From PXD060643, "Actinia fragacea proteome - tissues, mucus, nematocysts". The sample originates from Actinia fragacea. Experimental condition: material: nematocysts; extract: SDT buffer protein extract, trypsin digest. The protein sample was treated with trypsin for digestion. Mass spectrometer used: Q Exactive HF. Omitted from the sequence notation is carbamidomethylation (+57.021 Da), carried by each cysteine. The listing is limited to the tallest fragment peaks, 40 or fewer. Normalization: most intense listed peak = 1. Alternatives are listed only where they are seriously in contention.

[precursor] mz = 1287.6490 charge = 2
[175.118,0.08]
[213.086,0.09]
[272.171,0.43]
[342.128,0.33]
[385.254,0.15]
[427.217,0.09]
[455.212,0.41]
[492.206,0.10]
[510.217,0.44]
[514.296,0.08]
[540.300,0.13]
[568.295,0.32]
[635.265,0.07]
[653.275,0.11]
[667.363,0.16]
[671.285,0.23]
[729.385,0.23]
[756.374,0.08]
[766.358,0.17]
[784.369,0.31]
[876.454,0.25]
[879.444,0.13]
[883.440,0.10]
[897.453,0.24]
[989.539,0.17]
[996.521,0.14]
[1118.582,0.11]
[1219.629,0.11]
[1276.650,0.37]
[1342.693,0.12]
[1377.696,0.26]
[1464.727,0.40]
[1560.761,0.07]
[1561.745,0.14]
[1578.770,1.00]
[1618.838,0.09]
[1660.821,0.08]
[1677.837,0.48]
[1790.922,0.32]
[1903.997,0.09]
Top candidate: GLAADQTEGLYIGDAILAVNGEDLR
Est. probability: 0.60
Labelled peaks: y1 175.118; y13 1342.693; y15 1618.838